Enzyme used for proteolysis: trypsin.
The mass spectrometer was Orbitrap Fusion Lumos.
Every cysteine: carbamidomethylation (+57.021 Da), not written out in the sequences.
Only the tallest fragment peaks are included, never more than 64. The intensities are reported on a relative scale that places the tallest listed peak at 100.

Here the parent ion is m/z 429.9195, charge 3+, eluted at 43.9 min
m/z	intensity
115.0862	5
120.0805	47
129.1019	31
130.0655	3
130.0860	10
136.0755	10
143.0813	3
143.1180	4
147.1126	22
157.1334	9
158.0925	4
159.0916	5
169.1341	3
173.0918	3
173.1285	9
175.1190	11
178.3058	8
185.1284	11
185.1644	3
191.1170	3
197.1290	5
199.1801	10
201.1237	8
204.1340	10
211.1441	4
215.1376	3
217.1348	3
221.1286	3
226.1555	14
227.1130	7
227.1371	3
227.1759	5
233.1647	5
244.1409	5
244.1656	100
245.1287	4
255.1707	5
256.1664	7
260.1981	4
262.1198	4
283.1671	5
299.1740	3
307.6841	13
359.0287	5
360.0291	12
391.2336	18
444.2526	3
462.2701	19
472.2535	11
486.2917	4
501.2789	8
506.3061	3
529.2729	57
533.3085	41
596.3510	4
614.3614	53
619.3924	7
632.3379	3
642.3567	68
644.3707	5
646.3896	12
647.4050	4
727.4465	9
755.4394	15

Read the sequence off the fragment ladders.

The uncharged mass of the precursor at m/z 429.9195 (3+) is 1286.737 Da.

The y series is read from the C-terminus and starts from water plus a proton (19.018):
y1 147.1126: +128.0948 = K
y2 244.1656: +97.0530 = P
y3 391.2336: +147.0680 = F
y4 462.2701: +71.0365 = A
y5 533.3085: +71.0384 = A
y6 646.3896: +113.0811 = L/I
From the last y ion to the whole peptide (MH+): 641.35 = unidentified residues

b ladder (N-terminus first), start = proton (1.007):
b2 244.1409: +243.1336 = a mass that would fit D + K, or R + S
b4 472.2535: +228.1126 = a mass that would fit D + L/I, or E + V, or M + P
b5 529.2729: +57.0194 = G
b6 642.3567: +113.0838 = L/I
b7 755.4394: +113.0827 = L/I

What the steps support is [gap 243.1336][gap 228.1126]GLLAAFPK; they leave the rest open. L = Leu or Ile.

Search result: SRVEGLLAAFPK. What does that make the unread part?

SR accounts for the 243.1336 gap (calc. 243.133).
VE accounts for the 228.1126 gap (calc. 228.111).
Total: 1286.735 Da calculated, 1286.737 Da from the precursor.

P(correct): 99%
Ions assigned:
- y1, 147.1126
- y2, 244.1656
- y3, 391.2336
- y4, 462.2701
- y5, 533.3085
- y6, 646.3896
- b2, 244.1409
- b4, 472.2535
- b5, 529.2729
- b6, 642.3567
- b7, 755.4394
- y1-H2O, 129.1019
- y1-NH3, 130.0860
- y2-H2O, 226.1555
- y2-NH3, 227.1371
- b2-NH3, 227.1130
- a5, 501.2789
- a6, 614.3614
- a7, 727.4465
- prec++, 644.3707
- internal-AA-CO, 115.0862
- internal-AA, 143.0813
- internal-LA-CO, 157.1334
- internal-LA, 185.1284
- internal-LL-CO, 199.1801
- internal-FP-CO, 217.1348
- internal-LL, 227.1759
- internal-FP, 245.1287
- internal-LAA, 256.1664
- F immonium, 120.0805